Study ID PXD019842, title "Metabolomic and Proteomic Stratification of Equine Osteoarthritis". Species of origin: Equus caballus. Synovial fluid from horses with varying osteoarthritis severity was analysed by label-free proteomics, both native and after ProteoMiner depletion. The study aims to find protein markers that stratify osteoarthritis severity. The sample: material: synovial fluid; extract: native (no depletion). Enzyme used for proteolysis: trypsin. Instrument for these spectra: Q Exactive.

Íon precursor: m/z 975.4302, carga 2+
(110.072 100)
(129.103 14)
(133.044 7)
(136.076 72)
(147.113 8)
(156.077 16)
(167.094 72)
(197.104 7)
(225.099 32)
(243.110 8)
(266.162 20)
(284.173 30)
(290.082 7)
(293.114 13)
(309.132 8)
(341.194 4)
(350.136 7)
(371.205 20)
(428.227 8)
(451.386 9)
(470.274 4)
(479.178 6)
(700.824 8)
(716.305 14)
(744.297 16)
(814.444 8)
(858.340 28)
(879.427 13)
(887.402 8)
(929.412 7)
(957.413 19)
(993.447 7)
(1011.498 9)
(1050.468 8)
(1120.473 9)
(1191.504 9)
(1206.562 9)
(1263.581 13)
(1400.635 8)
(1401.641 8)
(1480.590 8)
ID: ADYEAH(cam)NVYAC(cam)EVSHK
Confidence in the match: 0.90
Modifications: carbamidomethylation on H6 and carbamidomethylation on C11
Chemical formula: C83H120N24O29S
Theoretical neutral mass: 1948.8374 Da
Backbone bonds with an ion: 12 of 15
Neutral mass: 1948.846 Da
Order not fixed by the main ion series: A1-Y3, C11-E12
Identified fragments: {"110.072": "immonium H", "129.103": "y1-H2O", "133.044": "immonium C(cam)", "136.076": "immonium Y", "147.113": "y1", "197.104": "int(SH-CO)", "225.099": "int(SH)", "266.162": "y2-H2O", "284.173": "y2", "290.082": "int(C(cam)E)", "293.114": "int(YE)", "309.132": "int(H(cam)N)", "350.136": "b3", "371.205": "y3", "470.274": "y4", "479.178": "b4", "700.824": "y11++", "716.305": "a6", "744.297": "b6", "858.340": "b7", "929.412": "a8", "957.413": "b8", "993.447": "y8", "1120.473": "b9", "1191.504": "b10", "1206.562": "y10", "1400.635": "y11", "1401.641": "y11 M+1", "1480.590": "b12"}